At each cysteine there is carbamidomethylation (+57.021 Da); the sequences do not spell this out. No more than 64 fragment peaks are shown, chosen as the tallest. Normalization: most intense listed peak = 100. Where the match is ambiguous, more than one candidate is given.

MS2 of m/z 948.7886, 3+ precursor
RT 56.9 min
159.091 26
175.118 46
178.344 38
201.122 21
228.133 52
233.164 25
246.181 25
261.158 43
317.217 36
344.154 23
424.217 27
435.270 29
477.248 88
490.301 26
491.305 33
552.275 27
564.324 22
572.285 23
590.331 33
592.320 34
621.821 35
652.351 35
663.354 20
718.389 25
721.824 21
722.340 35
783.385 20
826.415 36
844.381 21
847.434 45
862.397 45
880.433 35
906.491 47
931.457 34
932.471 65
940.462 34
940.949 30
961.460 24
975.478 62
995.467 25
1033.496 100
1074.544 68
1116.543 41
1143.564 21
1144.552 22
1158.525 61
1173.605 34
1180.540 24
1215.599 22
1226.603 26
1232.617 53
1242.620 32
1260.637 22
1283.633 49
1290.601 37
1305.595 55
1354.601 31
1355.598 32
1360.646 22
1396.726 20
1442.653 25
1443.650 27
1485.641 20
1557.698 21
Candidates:
- LGFDEGKDIVVSVMSSM(+15.99)GEEQICAVK [high, 98%]
Mass error: +1.7 ppm
Intensity explained: 38%
Peak assignments: {"y2+": 246.18, "y3+": 317.22, "y7++": 424.22, "y4+": 477.25, "y5+": 590.33, "b12-H2O++": 621.82, "y6+": 718.39, "b8-H2O+": 844.38, "y7+": 847.43, "b8+": 862.40, "b9+": 975.48, "y9+": 1033.50, "b10+": 1074.54, "b11+": 1173.61, "y10+": 1180.54, "b12-H2O+": 1242.62, "b12+": 1260.64, "y12-CH4SO+": 1290.60, "y12+": 1354.60, "y12+ isotope": 1355.60, "y13+": 1485.64}

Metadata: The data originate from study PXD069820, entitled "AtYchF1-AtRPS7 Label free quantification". Sample organism: Arabidopsis thaliana. Conditions of this sample: material: whole seedlings; time: 11 days old. Proteins were proteolysed with trypsin. Run on Orbitrap Fusion Lumos, fragmented with HCD.